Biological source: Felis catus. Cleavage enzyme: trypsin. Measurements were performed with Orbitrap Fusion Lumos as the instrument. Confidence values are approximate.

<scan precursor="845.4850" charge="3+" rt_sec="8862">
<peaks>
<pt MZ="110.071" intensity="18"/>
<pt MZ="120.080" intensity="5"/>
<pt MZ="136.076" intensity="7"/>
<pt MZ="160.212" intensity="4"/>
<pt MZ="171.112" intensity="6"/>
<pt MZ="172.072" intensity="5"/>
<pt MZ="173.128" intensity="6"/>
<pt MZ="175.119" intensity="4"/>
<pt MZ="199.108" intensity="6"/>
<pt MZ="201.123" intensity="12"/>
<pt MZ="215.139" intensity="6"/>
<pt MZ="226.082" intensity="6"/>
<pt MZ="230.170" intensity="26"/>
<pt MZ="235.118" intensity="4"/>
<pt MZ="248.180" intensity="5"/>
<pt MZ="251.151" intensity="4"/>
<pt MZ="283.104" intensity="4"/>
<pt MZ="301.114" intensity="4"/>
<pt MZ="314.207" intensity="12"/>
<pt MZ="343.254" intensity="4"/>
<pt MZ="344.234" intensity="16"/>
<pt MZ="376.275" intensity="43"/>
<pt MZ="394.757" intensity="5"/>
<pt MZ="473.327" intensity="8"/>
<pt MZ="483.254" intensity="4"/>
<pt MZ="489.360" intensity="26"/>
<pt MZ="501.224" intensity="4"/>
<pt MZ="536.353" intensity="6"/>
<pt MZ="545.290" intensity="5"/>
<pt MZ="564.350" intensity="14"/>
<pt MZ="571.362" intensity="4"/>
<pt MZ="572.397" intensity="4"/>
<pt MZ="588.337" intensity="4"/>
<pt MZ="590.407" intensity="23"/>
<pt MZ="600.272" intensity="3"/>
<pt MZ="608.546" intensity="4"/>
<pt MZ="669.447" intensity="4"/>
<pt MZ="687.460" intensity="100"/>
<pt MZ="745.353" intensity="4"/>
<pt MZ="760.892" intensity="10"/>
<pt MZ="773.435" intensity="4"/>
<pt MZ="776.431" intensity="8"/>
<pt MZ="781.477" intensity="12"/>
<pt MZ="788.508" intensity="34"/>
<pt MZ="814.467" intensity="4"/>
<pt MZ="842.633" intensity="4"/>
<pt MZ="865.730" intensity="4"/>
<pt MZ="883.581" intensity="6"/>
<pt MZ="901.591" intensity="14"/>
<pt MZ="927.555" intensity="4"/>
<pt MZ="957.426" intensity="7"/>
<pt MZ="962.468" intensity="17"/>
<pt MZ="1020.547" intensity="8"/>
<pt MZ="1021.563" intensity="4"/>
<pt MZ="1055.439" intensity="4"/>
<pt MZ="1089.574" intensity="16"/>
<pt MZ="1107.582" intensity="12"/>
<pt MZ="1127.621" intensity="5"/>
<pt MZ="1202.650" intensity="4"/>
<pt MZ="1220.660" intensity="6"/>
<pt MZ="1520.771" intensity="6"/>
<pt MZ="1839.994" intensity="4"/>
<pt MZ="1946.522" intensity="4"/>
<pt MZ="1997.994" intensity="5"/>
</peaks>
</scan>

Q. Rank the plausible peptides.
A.
* SILLHPDPFSIENGLLTPTLK[TMT6plex]: near certain, 99%

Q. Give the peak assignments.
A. y_4 687.460 | y_1 376.275 | y_5 788.508 | tag ion 230.170 | y_2 489.360 | y_3 590.407 | immonium H 110.071 | b_10-H2O 1089.574 | y_4++ 344.234 | b_5 564.350 | y_6 901.591 | b_3 314.207 | b_10 1107.582 | b_2 201.123 | b_14++ 760.892 | b_7 776.431 | b_9 1020.547 | y_6-H2O 883.581 | int(TP) 199.108 | b_14 1520.771 | b_11 1220.660 | a_2 173.128 | y_8++ 536.353 | int(LT) 215.139 | int(GL) 171.112 | b_10-H2O++ 545.290 | immonium F 120.080 | y_5++ 394.757 | int(NG) 172.072 | y_4-H2O 669.447 | int(LH) 251.151 | int(ENG) 301.114 | int(ENG-H2O) 283.104 | b_11-H2O 1202.650 | y_3-H2O 572.397 | int(HP) 235.118